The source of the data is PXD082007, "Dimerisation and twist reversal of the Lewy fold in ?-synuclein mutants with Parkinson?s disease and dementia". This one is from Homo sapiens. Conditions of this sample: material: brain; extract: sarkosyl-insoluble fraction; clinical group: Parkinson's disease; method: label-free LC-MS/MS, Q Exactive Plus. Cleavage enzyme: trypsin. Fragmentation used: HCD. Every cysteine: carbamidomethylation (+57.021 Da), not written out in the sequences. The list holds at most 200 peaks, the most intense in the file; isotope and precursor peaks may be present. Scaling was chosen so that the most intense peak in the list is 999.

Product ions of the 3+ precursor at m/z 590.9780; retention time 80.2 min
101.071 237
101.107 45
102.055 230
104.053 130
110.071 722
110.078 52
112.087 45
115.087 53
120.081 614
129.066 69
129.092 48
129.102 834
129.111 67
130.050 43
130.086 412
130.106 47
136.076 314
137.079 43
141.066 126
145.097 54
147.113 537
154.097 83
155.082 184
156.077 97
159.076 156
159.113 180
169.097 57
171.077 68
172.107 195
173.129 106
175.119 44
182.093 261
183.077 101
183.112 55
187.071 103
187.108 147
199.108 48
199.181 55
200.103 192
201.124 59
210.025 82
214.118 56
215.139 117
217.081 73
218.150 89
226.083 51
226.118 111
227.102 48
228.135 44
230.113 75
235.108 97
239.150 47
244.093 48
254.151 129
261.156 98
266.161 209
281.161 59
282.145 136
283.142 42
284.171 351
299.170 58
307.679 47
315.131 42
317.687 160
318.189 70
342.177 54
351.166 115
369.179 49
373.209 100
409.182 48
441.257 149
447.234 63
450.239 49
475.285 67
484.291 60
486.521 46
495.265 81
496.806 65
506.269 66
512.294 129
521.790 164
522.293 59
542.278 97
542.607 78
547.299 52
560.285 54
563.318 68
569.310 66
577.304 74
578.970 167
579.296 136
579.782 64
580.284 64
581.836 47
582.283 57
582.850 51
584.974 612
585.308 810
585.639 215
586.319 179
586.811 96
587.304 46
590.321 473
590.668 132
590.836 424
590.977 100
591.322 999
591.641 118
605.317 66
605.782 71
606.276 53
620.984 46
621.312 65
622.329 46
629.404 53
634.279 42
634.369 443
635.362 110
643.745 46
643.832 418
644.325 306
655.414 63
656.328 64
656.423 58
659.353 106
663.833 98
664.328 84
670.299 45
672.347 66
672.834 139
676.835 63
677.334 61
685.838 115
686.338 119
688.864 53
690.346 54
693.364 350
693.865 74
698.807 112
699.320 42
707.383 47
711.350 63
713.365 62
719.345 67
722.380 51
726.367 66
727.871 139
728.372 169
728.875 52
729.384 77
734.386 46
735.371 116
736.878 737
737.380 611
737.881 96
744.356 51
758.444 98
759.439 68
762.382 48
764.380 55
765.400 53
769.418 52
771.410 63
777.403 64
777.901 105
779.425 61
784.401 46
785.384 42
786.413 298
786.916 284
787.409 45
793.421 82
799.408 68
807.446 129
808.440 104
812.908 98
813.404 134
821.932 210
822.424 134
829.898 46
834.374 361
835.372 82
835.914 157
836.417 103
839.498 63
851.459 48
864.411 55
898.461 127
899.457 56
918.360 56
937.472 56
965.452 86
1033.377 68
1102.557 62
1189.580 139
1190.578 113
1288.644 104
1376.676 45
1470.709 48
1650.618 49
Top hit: QAVSVDEMRGTITVHK
Confidence in the match: 99%
Alternative assignments: none in contention
Molecular formula: C74H127N23O25S
Calculated mass: 1769.9094 Da
Mass error: +1.6 ppm
Intensity explained: 48%
Cleavages seen: 10 of 15
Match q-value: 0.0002
Protein match: Kinesin-like protein KIF3A (KIF3A, Q9Y496)
Order not fixed by the main ion series: M8-I12, T13-V14
Peaks accounted for: 101.071 is a1, 101.107 is imm K, 102.055 is imm E, 104.053 is imm M, 110.071 is imm H, 112.087 is imm R-17, 129.102 is y1-18, 130.086 is y1-17, 141.066 is int(GT-18), 147.113 is y1, 159.076 is int(GT), 159.113 is int(VS-28), 169.097 is int(VS-18), 172.107 is a2, 173.129 is int(TV-28), 182.093 is b2-18, 183.077 is b2-17, 183.112 is int(TV-18), 187.108 is int(VS), 200.103 is b2, 201.124 is int(TV), 215.139 is int(TI), 266.161 is y2-18, 281.161 is b3-18, 282.145 is b3-17, 284.171 is y2, 299.170 is b3, 369.179 is b4-17, 373.209 is int(GTIT), 484.291 is y4, 521.790 is y9^2, 522.293 is y9^2 13C, 582.283 is b6-18, 584.974 is prec-18^3, 585.308 is prec-18^3 13C, 585.639 is prec-18^3 13C2, 586.319 is y10^2, 590.977 is prec^3, 643.832 is y11^2, 644.325 is b12^2, 685.838 is b13-18^2, 686.338 is b13-17^2, 693.364 is y12^2, 693.865 is y12^2 13C, 727.871 is y13-18^2, 728.372 is y13-17^2, 728.875 is y13-17^2 13C, 735.371 is b14-18^2, 736.878 is y13^2, 737.380 is y13^2 13C, 737.881 is y13^2 13C2, 777.403 is y14-18^2, 777.901 is y14-17^2, 786.413 is y14^2, 786.916 is y14^2 13C, 812.908 is b15^2, 813.404 is b15^2 13C, 821.932 is y15^2
Probably mixed in: VRGQYDDMGENMTDDPRSFK [z=4] - 441.257 is b4, 634.369 is y5, 719.345 is b6, 834.374 is b7